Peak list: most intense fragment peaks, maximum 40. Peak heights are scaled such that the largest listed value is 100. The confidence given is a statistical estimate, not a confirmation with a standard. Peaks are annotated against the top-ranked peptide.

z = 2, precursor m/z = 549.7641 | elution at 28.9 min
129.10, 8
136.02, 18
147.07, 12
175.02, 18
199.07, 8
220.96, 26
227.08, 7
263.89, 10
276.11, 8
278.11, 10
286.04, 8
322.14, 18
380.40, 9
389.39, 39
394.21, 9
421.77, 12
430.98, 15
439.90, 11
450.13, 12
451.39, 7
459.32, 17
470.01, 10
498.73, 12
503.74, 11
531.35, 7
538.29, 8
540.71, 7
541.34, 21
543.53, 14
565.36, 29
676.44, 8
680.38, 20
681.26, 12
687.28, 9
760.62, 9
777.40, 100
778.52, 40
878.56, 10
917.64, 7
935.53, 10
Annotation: y(6) = 777.40, y(6) M+1 = 778.52, y(6)^2+ = 389.39, y(4) = 565.36, b(2) = 220.96, y(5) = 680.38, y(1) = 175.02, b(3) = 322.14, y(3) = 450.13, y(7)^2+ = 439.90, y(8) = 935.53, y(7) = 878.56, y(8)-18 = 917.64, precursor-18^2+ = 540.71
Peptide: YGTPDDFKR
How sure: near certain, 99%
Competing matches: nothing close
Calculated monoisotopic mass: 1097.5142 Da
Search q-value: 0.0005

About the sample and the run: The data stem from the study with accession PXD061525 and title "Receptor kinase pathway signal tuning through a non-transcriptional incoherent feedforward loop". The sample was taken from Arabidopsis thaliana. For digestion, trypsin was used. Analysis was carried out on Orbitrap Fusion. MS2 resolution: low (0.5 m/z tolerance).